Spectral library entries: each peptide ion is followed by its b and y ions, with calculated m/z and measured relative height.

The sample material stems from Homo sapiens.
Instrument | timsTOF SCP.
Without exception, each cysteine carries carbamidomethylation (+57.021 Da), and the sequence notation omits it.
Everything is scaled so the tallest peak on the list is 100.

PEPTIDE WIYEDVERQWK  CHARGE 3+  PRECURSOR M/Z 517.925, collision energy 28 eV
333.19 51 y2
423.24 48 y6^2+
480.75 35 y7^2+
545.27 46 y8^2+
617.35 32 y4
626.80 100 y9^2+
683.34 42 y10^2+
703.33 58 b10^2+
707.30 35 b5
746.39 35 y5
845.46 25 y6
960.49 26 y7
1089.53 25 y8
1091.52 24 b8
1252.60 24 y9

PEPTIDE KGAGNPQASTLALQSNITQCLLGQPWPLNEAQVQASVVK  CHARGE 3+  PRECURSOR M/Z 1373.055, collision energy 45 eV
432.28 45 y4
503.32 44 y5
631.38 41 y6
811.41 42 b9
833.45 69 y15^2+
897.48 20 y16^2+
1025.54 71 b11
1226.63 100 b24^2+

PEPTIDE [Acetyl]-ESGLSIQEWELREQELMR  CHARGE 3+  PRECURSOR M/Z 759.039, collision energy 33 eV
481.25 79 y7^2+
537.79 100 y8^2+
602.31 68 y9^2+
961.49 89 y7
1074.57 45 y8
1201.54 29 b10

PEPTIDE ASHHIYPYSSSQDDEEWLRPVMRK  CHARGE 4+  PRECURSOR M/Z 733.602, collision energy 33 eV
355.17 45 b6^2+
403.70 56 b7^2+
433.19 52 b4
485.23 27 b8^2+
528.75 54 b9^2+
543.32 44 y8^2+
546.28 57 b5
672.37 45 y10^2+
709.34 52 b6
729.88 29 y11^2+
787.39 45 y12^2+
806.39 31 b7
851.42 46 y13^2+
894.94 54 y14^2+
938.45 42 y15^2+
969.46 30 b8
981.97 29 y16^2+
1056.49 36 b9
1063.50 100 y17^2+

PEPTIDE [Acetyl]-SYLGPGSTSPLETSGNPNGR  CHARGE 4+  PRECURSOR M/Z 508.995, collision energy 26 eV
351.17 23 y7^2+
617.29 100 b6
665.32 83 y13^2+
704.33 93 b7
708.84 79 y14^2+
737.35 57 y15^2+
785.88 71 y16^2+
802.38 78 y8

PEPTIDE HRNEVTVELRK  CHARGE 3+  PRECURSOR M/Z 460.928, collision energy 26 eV
269.13 64 b4^2+
273.17 60 y4^2+
322.71 89 y5^2+
369.19 46 b6^2+
416.30 64 y3
537.25 100 b4
539.79 78 b9^2+
545.34 60 y4
636.32 48 b5
644.41 88 y5
737.37 70 b6
745.46 60 y6

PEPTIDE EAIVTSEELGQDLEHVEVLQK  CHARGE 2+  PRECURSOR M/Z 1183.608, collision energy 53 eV
388.26 61 y3
413.24 38 b4
487.32 76 y4
514.29 77 b5
616.37 90 y5
715.43 81 y6
730.36 62 b7
852.49 19 y7
859.40 38 b8
972.49 40 b9
981.54 100 y8
1209.65 42 y10
1272.60 42 b12

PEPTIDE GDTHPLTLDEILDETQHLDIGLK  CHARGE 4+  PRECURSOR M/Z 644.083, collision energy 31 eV
398.24 94 y7^2+
411.16 65 b4
430.30 78 y4
462.27 86 y8^2+
508.22 70 b5
512.79 81 y9^2+
545.33 32 y5
577.31 78 y10^2+
621.30 45 b6
634.83 40 y11^2+
691.37 100 y12^2+
722.35 24 b7
747.91 70 y13^2+
795.47 59 y7
812.43 78 y14^2+
835.43 12 b8
923.53 24 y8
950.46 24 b9
1079.50 32 b10

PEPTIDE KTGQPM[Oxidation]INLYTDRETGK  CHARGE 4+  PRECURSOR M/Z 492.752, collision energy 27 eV
295.67 64 y5^2+
353.18 71 y6^2+
403.70 73 y7^2+
415.23 100 b4
485.24 62 y8^2+
512.28 49 b5
541.78 58 y9^2+
590.33 38 y5
598.80 68 y10^2+
655.34 39 y11^2+
659.32 42 b6
705.35 43 y6
728.86 79 y12^2+
806.40 62 y7
886.45 22 b8
969.46 43 y8
999.53 36 b9
1196.59 24 y10

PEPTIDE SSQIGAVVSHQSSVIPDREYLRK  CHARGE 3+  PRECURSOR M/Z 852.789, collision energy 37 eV
303.13 32 b3
416.21 47 b4
432.76 62 y6^2+
473.24 39 b5
538.80 94 y8^2+
544.27 38 b6
643.34 33 b7
742.41 25 b8
795.93 32 y13^2+
829.44 25 b9
864.46 30 y14^2+
907.98 73 y15^2+
957.51 100 y16^2+
966.50 44 b10
1007.05 41 y17^2+
1071.08 79 y19^2+
1127.62 31 y20^2+
1189.67 4 y9